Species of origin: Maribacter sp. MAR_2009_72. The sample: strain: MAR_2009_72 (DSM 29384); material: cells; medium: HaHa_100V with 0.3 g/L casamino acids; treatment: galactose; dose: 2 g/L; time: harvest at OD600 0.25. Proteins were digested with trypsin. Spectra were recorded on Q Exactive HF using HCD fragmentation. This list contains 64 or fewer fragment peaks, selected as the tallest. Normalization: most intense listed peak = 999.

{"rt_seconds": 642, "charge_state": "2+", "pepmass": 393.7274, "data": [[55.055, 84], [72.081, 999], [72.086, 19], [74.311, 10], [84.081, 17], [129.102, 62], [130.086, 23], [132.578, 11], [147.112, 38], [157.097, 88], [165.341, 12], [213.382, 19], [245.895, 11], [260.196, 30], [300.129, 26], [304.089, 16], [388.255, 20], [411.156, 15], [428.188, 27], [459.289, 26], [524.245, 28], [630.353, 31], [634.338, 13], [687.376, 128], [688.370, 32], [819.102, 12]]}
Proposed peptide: VGGNAQIK
Probability: 99%
Mods: none
Monoisotopic mass: 785.4396 Da
Backbone bonds with an ion: 6 of 7
Residues the ladder does not order: G3-N4
What each peak is:
72.081: imm V
84.081: imm K-NH3
129.102: a2
130.086: y1-NH3
147.112: y1
157.097: b2
260.196: y2
300.129: int GGNA
388.255: y3
459.289: y4
630.353: y6
687.376: y7